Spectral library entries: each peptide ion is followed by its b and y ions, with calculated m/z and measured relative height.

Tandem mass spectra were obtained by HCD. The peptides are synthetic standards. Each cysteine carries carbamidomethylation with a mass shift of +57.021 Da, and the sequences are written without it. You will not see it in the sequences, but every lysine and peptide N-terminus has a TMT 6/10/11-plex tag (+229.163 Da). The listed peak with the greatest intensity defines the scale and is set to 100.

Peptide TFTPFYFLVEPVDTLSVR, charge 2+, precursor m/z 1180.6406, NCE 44
175.1190 59 y1
274.1874 7 y2
331.2179 100 b1
361.2194 9 y3
474.3035 10 y4
478.2863 68 b2
575.3511 73 y5
579.3340 48 b3
676.3867 2 b4
690.3781 4 y6
823.4551 23 b5
886.4993 25 y8
986.5185 17 b6
1015.5419 3 y9
1114.6102 3 y10
1133.5869 9 b7
1227.6943 3 y11
1374.7627 3 y12

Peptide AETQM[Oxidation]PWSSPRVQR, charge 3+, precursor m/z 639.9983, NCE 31
175.1190 100 y1
430.2499 33 b2
556.8016 67 y9++
659.3562 100 b4
806.3916 67 b5
872.4379 33 b13++

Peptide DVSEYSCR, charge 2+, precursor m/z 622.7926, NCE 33
175.1190 90 y1
293.1261 2 y4++
335.1496 12 y2
345.1971 100 b1
422.1816 10 y3
444.2656 31 b2
531.2976 19 b3
585.2449 65 y4
660.3402 79 b4
714.2875 6 y5
801.3196 20 y6
823.4035 31 b5
900.3880 34 y7
910.4355 24 b6
1070.4662 10 b7

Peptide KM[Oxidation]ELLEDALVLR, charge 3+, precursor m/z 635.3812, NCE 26
175.1190 40 y1
432.2567 20 b3++
571.3926 60 y5
667.3755 100 b7++
702.8941 20 b8++
759.4361 40 b9++
808.9703 20 b10++

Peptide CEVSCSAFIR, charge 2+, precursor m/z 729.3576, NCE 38
175.1190 100 y1
288.2030 10 y2
390.2009 33 b1
435.2714 6 y3
506.3085 12 y4
519.2435 50 b2
593.3406 10 y5
618.3119 39 b3
705.3439 20 b4
753.3712 8 y6
840.4033 22 y7
865.3745 13 b5
939.4717 23 y8
952.4066 27 b6
1023.4437 44 b7
1068.5143 19 y9
1170.5121 18 b8

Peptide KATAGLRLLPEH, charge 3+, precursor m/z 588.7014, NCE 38
156.0768 100 y1
285.1194 4 y2
294.2177 9 b1++
329.7362 6 b2++
380.2601 9 b3++
382.1721 19 y3
415.7787 5 b4++
444.2894 11 b5++
495.2562 2 y4
500.8314 11 b6++
578.8820 15 b7++
587.4281 3 b1
635.4240 6 b8++
658.4652 1 b2
691.9660 8 b9++
740.4924 2 b10++
805.0137 28 b11++
887.5715 2 b5
934.5469 2 y8
1000.6555 1 b6
1005.5840 3 y9
1106.6317 2 y10
1177.6688 4 y11

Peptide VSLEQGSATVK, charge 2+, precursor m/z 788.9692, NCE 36
329.2386 81 b1
376.2757 100 y1
416.2707 55 b2
475.3441 31 y2
529.3547 36 b3
576.3918 35 y3
647.4290 26 y4
658.3973 69 b4
734.4610 18 y5
786.4559 42 b5
791.4824 58 y6
843.4774 17 b6
919.5410 39 y7
930.5094 23 b7
1001.5465 20 b8
1048.5836 31 y8
1102.5941 26 b9
1161.6677 16 y9
1201.6626 17 b10
1248.6997 58 y10

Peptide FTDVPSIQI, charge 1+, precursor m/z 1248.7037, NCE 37
260.1605 2 y2
377.2386 10 b1
478.2863 5 b2
557.3293 2 y5
593.3132 100 b3
692.3817 16 b4
789.4344 2 b5
876.4664 4 b6
989.5505 1 b7

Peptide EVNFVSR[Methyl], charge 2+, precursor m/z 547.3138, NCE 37
189.1346 100 y1
276.1666 9 y2
359.2128 51 b1
375.2350 6 y3
458.2812 20 b2
522.3035 9 y4
572.3242 73 b3
636.3464 16 y5
719.3926 64 b4
735.4148 28 y6
818.4610 27 b5
905.4930 16 b6

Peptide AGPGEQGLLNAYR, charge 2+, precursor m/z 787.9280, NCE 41
175.1190 100 y1
301.2073 65 b1
338.1823 15 y2
358.2288 50 b2
409.2194 21 y3
455.2816 4 b3
512.3030 24 b4
523.2623 15 y4
609.3173 1 y11++
636.3464 13 y5
641.3456 43 b5
749.4304 6 y6
769.4042 23 b6
806.4519 20 y7
826.4257 78 b7
934.5105 25 y8
939.5097 32 b8
1052.5938 7 b9
1063.5531 4 y9
1120.5746 9 y10
1166.6367 9 b10
1217.6273 16 y11
1237.6738 2 b11
1274.6488 23 y12

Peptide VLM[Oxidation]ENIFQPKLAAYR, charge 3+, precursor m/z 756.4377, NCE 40
175.1190 70 y1
329.2386 94 b1
338.1823 10 y2
409.2194 13 y3
442.3227 62 b2
475.8029 2 y6++
480.2565 17 y4
524.3292 45 y7++
588.3585 10 y8++
589.3581 19 b3
593.3406 17 y5
661.8928 12 y9++
718.4007 14 b4
775.4562 8 y11++
832.4436 28 b5
839.9775 11 y12++
894.5283 3 b11++
945.5276 8 b6
950.5984 5 y6
1047.6512 100 y7
1092.5961 3 b7
1175.7098 24 y8
1220.6547 2 b8
1322.7782 34 y9
1435.8623 6 y10
1549.9053 5 y11
1678.9478 4 y12